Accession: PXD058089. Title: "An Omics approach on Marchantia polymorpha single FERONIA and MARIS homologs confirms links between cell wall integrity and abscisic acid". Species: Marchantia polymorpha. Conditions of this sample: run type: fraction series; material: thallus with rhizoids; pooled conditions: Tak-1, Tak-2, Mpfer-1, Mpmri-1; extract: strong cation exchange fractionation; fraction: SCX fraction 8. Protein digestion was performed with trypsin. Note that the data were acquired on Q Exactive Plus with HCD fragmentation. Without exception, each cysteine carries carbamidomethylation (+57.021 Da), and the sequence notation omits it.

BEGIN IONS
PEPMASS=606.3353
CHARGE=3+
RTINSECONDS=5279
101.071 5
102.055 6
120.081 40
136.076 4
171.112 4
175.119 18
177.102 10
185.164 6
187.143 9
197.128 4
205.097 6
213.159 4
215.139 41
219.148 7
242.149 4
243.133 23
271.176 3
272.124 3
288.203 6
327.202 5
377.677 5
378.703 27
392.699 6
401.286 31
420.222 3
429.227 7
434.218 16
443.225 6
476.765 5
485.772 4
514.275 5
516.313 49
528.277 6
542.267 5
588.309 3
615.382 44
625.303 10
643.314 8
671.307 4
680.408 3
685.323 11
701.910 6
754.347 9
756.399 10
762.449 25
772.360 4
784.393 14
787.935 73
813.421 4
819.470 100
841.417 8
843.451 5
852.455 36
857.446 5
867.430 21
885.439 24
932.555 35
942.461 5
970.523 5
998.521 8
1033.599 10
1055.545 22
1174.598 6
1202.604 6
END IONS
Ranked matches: {"LEGDRNVTLGFVDLLR": 0.99}
Mods: none
Elemental formula: C80H133N23O25
Calculated mass: 1815.9843 Da
Precursor mass error: -0.1 ppm
Backbone bonds with an ion: 13 of 15
Measured neutral mass: 1815.984 Da
Marked peaks:
819.470: y7+
787.935: y14++
516.313: y4+
615.382: y5+
215.139: a2+
120.081: imm. F
852.455: y15++
932.555: y8+
401.286: y3+
762.449: y6+
885.439: b8+
243.133: b2+
1055.545: b10+
867.430: b8-H2O+
175.119: y1+
434.218: b8-H2O++
784.393: b7+
685.323: b6+
756.399: b14-H2O++
1033.599: y9+
177.102: internal GF-CO
998.521: b9+
701.910: y12++
205.097: internal GF
528.277: b10++
443.225: b8++
102.055: imm. E
288.203: y2+
392.699: b7++
1202.604: b11+
970.523: a9+
857.446: a8+
843.451: y15-H2O++
813.421: b15-NH3++
171.112: internal LG
271.176: y2-NH3+